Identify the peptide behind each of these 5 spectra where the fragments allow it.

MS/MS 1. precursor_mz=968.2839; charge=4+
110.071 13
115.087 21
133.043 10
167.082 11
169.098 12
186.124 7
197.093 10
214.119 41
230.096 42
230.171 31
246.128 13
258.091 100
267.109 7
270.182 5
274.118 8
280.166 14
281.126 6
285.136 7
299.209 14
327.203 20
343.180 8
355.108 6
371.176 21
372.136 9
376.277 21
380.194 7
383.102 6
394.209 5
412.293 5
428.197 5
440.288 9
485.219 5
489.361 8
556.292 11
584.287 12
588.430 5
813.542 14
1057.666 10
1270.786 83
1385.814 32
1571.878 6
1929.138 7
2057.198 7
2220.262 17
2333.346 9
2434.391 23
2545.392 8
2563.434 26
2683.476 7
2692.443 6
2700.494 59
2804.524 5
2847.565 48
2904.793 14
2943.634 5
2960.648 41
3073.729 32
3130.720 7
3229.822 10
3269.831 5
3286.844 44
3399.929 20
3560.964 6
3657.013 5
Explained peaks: 376.277 -> y1 +K(tmt), 489.361 -> y2 +I, 588.430 -> y3 +V, 813.542 -> y5 +PQ, 1057.666 -> y7 +PF, 1270.786 -> y9 +GR, 1385.814 -> y10 +D, 1571.878 -> y12 +AD, 1929.138 -> y13 +K(tmt), 2057.198 -> y14 +Q, 2220.262 -> y15 +Y, 2333.346 -> y16 +L, 2434.391 -> y17 +T, 2563.434 -> y18 +E, 2700.494 -> y19 +H, 2847.565 -> y20 +F, 2960.648 -> y21 +L, 3073.729 -> y22 +I, 3229.822 -> y24 +GV, 3286.844 -> y25 +G, 3399.929 -> y26 +I, 3657.013 -> y28 +PC(cam), 214.119 -> b2 +VN, 584.287 -> b5 +PC(cam)I, 2683.476 -> y19-NH3, 2943.634 -> y21-NH3, 3269.831 -> y25-NH3, 197.093 -> b2-NH3, 186.124 -> a2, 556.292 -> a5, 230.096 -> int(PC(cam)-CO), 258.091 -> int(PC(cam)), 267.109 -> int(HE), 270.182 -> int(GVI), 285.136 -> int(FH), 327.203 -> int(IGGV), 371.176 -> int(PC(cam)I), 372.136 -> int(NPC(cam)), 428.197 -> int(PC(cam)IG), 485.219 -> int(NPC(cam)I), 110.071 -> Imm-H, 133.043 -> Imm-C(cam), 230.171 -> whole tag
Call: VNPC(cam)IGGVILFHETLYQK(tmt)ADDGRPFPQVIK(tmt) (prob. 99%)
Calculated monoisotopic mass: 3869.1068 Da
Error: -0.1 ppm
Cleavages seen: 22 of 29
Residues whose order the peaks leave open: V1-N2, P3-C4, G7-V8, A19-D20, G22-R23, P24-F25, P26-Q27

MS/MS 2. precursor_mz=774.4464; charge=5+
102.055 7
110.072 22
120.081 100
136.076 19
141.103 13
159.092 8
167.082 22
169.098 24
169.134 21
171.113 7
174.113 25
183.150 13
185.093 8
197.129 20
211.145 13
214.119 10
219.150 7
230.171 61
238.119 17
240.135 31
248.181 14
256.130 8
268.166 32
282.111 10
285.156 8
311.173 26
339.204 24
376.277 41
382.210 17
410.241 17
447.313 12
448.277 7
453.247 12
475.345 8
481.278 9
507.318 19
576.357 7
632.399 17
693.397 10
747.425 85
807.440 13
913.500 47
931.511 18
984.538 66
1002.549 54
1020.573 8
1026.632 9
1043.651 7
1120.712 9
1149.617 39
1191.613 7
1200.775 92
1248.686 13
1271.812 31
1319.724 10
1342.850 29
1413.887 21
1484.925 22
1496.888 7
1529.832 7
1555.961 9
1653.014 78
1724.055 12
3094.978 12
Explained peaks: 376.277 -> y1 +K(tmt), 447.313 -> y2 +A, 576.357 -> y3 +E, 1200.775 -> y7, 1271.812 -> y8 +A, 1342.850 -> y9 +A, 1413.887 -> y10 +A, 1484.925 -> y11 +A, 1555.961 -> y12 +A, 1653.014 -> y13 +P, 1724.055 -> y14 +A, 448.277 -> b2 +(tmt)-AF, 632.399 -> b4 +LA, 747.425 -> b5 +D, 931.511 -> b7 +PS, 1002.549 -> b8 +A, 1149.617 -> b9 +F, 1248.686 -> b10 +V, 1319.724 -> b11 +A, 913.500 -> b7-H2O, 984.538 -> b8-H2O, 141.103 -> int(AP-CO), 167.082 -> int(PS-H2O), 169.098 -> int(AP), 169.134 -> int(PV-CO), 171.113 -> int(VA), 185.093 -> int(PS), 197.129 -> int(PV), 214.119 -> int(AAA), 238.119 -> int(PSA-H2O), 240.135 -> int(AAP), 256.130 -> int(PSA), 268.166 -> int(APV), 285.156 -> int(AAAA), 311.173 -> int(AAAP), 339.204 -> int(AAPV), 382.210 -> int(PAAAA), 410.241 -> int(PVAAA), 453.247 -> int(PAAAAA), 102.055 -> Imm-E, 120.081 -> Imm-F, 230.171 -> whole tag
Call: (tmt)-AFLADPSAFVAAAPVAAATTAAPAAAAAPAK(tmt)VEAK(tmt) with an M+1 precursor (prob. 99%)
Calculated monoisotopic mass: 3866.1914 Da
Cleavages seen: 19 of 34
Residues whose order the peaks leave open: A1-F2, L3-A4, P6-S7, A12-A21, P29-V32

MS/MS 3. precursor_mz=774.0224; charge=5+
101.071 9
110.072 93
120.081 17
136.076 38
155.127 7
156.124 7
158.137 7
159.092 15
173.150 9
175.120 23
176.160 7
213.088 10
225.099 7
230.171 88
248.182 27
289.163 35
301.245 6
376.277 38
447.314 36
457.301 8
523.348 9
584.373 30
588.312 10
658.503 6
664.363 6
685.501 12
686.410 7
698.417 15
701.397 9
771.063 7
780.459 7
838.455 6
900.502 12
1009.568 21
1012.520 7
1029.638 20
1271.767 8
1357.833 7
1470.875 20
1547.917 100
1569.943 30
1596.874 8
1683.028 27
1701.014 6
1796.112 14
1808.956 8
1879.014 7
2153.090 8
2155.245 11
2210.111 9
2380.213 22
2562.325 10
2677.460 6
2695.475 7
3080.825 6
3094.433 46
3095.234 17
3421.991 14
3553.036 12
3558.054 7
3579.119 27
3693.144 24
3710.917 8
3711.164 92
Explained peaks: 376.277 -> y1 +K(tmt), 447.314 -> y2 +A, 584.373 -> y3 +H, 698.417 -> y4 +N, 1009.568 -> y7 +PDV, 900.502 -> b7, 1470.875 -> b10 +VK(tmt)N, 1569.943 -> b11 +V, 1683.028 -> b12 +I, 1796.112 -> b13 +I, 780.459 -> y5-NH3, 2677.460 -> b21-NH3, 686.410 -> int(NDVK(tmt)), 101.071 -> Imm-Q, 110.072 -> Imm-H, 136.076 -> Imm-Y, 159.092 -> Imm-W, 230.171 -> whole tag
Call: (tmt)-LGVTANDVK(tmt)NVIIWGN(deam)HSSTQYPDVNHAK(tmt) (prob. 70%); else (tmt)-LGVTANDVK(tmt)NVIIWGNHSSTQ(deam)YPDVNHAK(tmt) (prob. 10%); else (tmt)-LGVTANDVK(tmt)NVIIWGNHSSTQYPDVNHAK(tmt) with an M+1 precursor (prob. 5%)
The extra dalton could be deamidation or an isotope peak.

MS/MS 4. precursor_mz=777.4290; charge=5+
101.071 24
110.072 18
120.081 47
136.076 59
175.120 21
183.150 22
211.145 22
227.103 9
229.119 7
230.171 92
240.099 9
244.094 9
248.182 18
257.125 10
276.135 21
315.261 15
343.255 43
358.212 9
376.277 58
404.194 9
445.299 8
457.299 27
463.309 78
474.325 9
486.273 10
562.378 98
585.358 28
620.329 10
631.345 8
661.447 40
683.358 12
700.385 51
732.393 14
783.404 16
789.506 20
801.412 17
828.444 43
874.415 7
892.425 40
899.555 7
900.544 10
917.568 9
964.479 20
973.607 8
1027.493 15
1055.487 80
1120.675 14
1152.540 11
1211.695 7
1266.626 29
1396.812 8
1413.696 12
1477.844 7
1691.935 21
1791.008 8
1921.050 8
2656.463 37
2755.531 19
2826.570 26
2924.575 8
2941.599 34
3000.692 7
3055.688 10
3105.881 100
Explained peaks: 175.120 -> y1 +R, 973.607 -> y6, 1120.675 -> y7 +F, 1691.935 -> y12, 1791.008 -> y13 +V, 343.255 -> b1 +(tmt)-L, 457.299 -> b2 +N, 585.358 -> b3 +Q, 700.385 -> b4 +D, 828.444 -> b5 +Q, 315.261 -> a1, 101.071 -> Imm-Q, 120.081 -> Imm-F, 136.076 -> Imm-Y, 230.171 -> whole tag
Call: (tmt)-LNQDQLDAVSK(tmt)YQEVTNNLEFAK(tmt)ELQR with an M+2 precursor (prob. 90%)
Calculated monoisotopic mass: 3880.0939 Da
Cleavages seen: 10 of 26
Residues whose order the peaks leave open: L6-E14, T16-E20, A22-Q26

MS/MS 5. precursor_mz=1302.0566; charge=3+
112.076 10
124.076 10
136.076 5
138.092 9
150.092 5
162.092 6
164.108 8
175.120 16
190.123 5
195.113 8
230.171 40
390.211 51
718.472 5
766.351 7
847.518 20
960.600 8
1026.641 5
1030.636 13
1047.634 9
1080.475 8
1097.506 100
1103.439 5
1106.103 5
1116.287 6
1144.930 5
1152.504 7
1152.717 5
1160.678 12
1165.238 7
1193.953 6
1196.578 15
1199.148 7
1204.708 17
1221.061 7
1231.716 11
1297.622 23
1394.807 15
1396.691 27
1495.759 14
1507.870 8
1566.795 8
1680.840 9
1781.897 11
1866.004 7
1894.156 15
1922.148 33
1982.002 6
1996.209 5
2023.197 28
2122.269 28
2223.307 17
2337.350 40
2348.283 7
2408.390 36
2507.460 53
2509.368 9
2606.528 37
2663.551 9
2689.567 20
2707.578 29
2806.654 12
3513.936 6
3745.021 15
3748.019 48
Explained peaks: 175.120 -> y1 +R, 390.211 -> y3 +SQ, 766.351 -> y6 +FND, 1097.506 -> y9 +PAY, 1196.578 -> y10 +V, 1297.622 -> y11 +T, 1396.691 -> y12 +V, 1495.759 -> y13 +V, 1566.795 -> y14 +A, 1680.840 -> y15 +N, 1781.897 -> y16 +T, 1982.002 -> y18 +TV, 2509.368 -> y21 +LGK(tmt), 718.472 -> b2 +(tmt)-MK(tmt), 847.518 -> b3 +E, 960.600 -> b4 +I, 1160.678 -> b6 +AE, 1231.716 -> b7 +A, 1507.870 -> b9 +YL, 1922.148 -> b11 +GK(tmt), 2023.197 -> b12 +T, 2122.269 -> b13 +V, 2223.307 -> b14 +T, 2337.350 -> b15 +N, 2408.390 -> b16 +A, 1204.708 -> b16(2+), 2507.460 -> b17 +V, 2606.528 -> b18 +V, 2707.578 -> b19 +T, 2806.654 -> b20 +V, 3513.936 -> b26, 1080.475 -> y9-NH3, 2689.567 -> b19-H2O, 1894.156 -> a11, 136.076 -> Imm-Y, 230.171 -> whole tag
Call: (tmt)-MK(tmt)EIAEAYLGK(tmt)TVTNAVVTVPAYFNDSQR with an M+1 precursor (prob. 90%)
Calculated monoisotopic mass: 3902.1220 Da
Cleavages seen: 20 of 28
Residues whose order the peaks leave open: M1-K2, A5-E6, G10-K11, P21-Y23, F24-D26, S27-Q28

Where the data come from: Sample source (organism): Homo sapiens. Protease used: trypsin. Note that the instrument was Q Exactive HF-X. Fragment m/z values are singly charged equivalents where a charge could be assigned, and as recorded otherwise.